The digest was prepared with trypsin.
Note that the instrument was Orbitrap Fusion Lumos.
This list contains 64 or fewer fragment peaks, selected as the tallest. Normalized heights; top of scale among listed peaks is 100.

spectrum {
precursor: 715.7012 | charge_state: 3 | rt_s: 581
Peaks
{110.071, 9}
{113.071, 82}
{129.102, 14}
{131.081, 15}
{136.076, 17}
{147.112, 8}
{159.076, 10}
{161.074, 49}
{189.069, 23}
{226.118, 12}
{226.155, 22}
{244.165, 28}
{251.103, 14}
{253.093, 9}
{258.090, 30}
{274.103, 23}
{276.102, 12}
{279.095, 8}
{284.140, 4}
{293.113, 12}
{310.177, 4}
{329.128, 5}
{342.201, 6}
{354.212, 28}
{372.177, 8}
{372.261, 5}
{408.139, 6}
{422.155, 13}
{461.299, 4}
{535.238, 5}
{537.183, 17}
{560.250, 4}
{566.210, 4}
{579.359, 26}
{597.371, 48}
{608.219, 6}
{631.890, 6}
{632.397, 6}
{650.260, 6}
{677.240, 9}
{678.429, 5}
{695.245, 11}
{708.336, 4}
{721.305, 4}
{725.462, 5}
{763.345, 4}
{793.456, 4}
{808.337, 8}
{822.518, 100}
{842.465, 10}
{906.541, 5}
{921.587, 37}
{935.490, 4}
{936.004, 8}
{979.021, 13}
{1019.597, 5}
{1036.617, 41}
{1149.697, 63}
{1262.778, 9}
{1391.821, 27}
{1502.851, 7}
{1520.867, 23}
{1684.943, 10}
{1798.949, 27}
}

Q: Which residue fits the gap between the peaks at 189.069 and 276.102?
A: The match is serine (S): gap 87.033, residue mass 87.032.

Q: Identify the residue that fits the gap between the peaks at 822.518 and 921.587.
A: With a residue mass of 99.068, valine (V) matches the gap of 99.069.

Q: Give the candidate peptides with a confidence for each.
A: GMSADYEEILDVPKPQKPK
Confidence: confident, 99%

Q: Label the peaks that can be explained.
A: 147.112 -> y1; 244.165 -> y2; 372.261 -> y3; 597.371 -> y5; 725.462 -> y6; 822.518 -> y7; 921.587 -> y8; 461.299 -> y8++; 1036.617 -> y9; 1149.697 -> y10; 1262.778 -> y11; 631.890 -> y11++; 1391.821 -> y12; 1520.867 -> y13; 842.465 -> y14++; 1798.949 -> y15; 935.490 -> y16++; 979.021 -> y17++; 189.069 -> b2; 276.102 -> b3; 129.102 -> y1-H2O; 226.155 -> y2-H2O; 1019.597 -> y9-NH3; 1502.851 -> y13-H2O; 258.090 -> b3-H2O; 329.128 -> b4-H2O; 161.074 -> a2; 131.081 -> int(SA-CO); 159.076 -> int(SA); 226.118 -> int(PQ); 251.103 -> int(DY-CO); 274.103 -> int(SAD); 279.095 -> int(DY); 293.113 -> int(YE); 342.201 -> int(ILD); 354.212 -> int(KPQ); 372.177 -> int(EEI); 408.139 -> int(DYE); 422.155 -> int(YEE); 535.238 -> int(YEEI); 537.183 -> int(DYEE); 579.359 -> int(PKPQK); 136.076 -> imm. Y; 632.397 -> y11++ isotope

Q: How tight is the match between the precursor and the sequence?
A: The computed m/z is 715.7014; the error is therefore -0.3 ppm.

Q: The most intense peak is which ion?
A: That peak, m/z 822.518, is y7: the last 7 residues (PKPQKPK), charge 1+.